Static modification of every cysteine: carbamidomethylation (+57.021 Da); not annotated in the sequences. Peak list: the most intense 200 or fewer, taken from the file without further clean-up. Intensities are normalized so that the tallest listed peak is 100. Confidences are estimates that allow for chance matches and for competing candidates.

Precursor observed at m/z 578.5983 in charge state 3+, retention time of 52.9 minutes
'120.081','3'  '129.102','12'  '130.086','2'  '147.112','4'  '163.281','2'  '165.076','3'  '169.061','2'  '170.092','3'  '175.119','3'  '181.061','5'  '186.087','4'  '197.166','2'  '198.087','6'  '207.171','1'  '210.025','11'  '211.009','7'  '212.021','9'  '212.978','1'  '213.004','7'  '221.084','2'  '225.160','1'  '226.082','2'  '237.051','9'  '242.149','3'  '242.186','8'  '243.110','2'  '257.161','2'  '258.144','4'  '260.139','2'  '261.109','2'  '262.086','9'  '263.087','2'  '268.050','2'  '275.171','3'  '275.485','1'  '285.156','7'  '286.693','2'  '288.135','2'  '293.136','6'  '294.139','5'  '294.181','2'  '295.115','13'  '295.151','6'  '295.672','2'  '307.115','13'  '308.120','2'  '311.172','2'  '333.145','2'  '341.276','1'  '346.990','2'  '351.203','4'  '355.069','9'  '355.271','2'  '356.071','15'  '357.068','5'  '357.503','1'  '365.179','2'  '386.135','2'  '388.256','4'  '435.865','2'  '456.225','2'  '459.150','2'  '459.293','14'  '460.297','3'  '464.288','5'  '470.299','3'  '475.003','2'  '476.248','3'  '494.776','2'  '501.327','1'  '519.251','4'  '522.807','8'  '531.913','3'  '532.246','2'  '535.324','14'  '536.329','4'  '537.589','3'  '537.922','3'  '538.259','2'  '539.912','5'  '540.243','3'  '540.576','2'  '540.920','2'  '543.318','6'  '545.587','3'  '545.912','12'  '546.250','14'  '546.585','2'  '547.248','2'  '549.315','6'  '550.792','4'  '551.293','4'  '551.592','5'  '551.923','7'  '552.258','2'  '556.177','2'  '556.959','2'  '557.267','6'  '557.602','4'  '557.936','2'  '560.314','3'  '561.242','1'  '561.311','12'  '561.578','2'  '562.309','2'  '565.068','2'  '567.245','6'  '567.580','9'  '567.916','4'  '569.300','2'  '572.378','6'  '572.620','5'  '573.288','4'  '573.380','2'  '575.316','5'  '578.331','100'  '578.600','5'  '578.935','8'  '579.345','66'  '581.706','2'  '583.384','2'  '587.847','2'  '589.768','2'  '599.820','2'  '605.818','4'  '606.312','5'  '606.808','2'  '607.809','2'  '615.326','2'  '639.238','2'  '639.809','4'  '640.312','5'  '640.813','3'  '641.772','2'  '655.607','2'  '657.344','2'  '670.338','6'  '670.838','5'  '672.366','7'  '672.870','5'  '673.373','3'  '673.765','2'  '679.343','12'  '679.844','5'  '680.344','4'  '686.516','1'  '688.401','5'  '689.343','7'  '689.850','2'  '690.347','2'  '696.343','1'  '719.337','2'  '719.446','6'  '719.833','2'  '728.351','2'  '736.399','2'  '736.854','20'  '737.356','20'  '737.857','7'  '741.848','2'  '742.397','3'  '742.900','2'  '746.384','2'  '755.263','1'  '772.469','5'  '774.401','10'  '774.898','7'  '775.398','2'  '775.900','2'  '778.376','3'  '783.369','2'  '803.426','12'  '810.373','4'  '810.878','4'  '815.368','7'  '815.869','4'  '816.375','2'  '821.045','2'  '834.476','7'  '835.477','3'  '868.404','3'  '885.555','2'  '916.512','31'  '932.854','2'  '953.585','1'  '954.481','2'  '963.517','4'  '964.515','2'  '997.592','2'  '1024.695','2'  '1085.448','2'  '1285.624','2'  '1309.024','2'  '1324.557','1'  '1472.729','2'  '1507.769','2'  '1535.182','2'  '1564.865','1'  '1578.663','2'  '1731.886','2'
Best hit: NM(+15.99)DEQHEDFLALQK (firm, 99%)
Formula: C73H112N20O27S; Calculated monoisotopic mass: 1732.7726 Da; Precursor mass error: +0.2 ppm; Matched intensity: 24%; Bond coverage: 12 of 13; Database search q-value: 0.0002; Protein's organism: Dehalococcoides mccartyi; Observed mass: 1732.773 Da; Residues the ladder does not order: E4-Q5
Fragment ions: imm. F at 120.081 | y(1)-H2O at 129.102 | y(1)-NH3 at 130.086 | y(1) at 147.112 | b(2)-CH4SO at 198.087 | y(2)-H2O at 257.161 | y(2)-NH3 at 258.144 | b(2) at 262.086 | b(2) isotope at 263.087 | y(2) at 275.171 | y(5)++ at 286.693 | b(6)++ at 386.135 | y(3) at 388.256 | y(4) at 459.293 | y(4) isotope at 460.297 | y(9)++ at 550.792 | y(9)++ isotope at 551.293 | p-CH4SO+++ at 557.267 | p-CH4SO+++ isotope at 557.602 | p-CH4SO+++ 2nd isotope at 557.936 | y(5) at 572.378 | y(5) isotope at 573.380 | p+++ at 578.600 | p+++ isotope at 578.935 | b(9)++ at 581.706 | y(10)-H2O++ at 605.818 | y(10)-NH3++ at 606.312 | y(11)-H2O++ at 670.338 | y(11)-H2O++ isotope at 670.838 | b(11)++ at 673.765 | y(11)++ at 679.343 | y(11)++ isotope at 679.844 | y(11)++ 2nd isotope at 680.344 | y(6) at 719.446 | y(12)-NH3++ at 728.351 | y(12)++ at 736.854 | y(12)++ isotope at 737.356 | y(12)++ 2nd isotope at 737.857 | y(13)-CH4SO++ at 778.376 | y(13)++ at 810.373 | y(13)++ isotope at 810.878 | y(7) at 834.476 | y(7) isotope at 835.477 | y(8) at 963.517 | y(8) isotope at 964.515

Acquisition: The sample originates from Dehalococcoides mccartyi CBDB1. Urea lysis with freeze/thaw and sonication, DTT/IAA, trypsin digestion, C18 desalting; acetyl-lysine peptides enriched with PTMScan antibody beads; nanoLC C18 100 min gradient, Orbitrap Fusion or Q Exactive HF, HCD data-dependent acquisition. The sample: strain: CBDB1; material: cells; medium: carbonate-buffered synthetic medium with acetate, hydrogen and 1,2,3-trichlorobenzene. Protein digestion was performed with trypsin.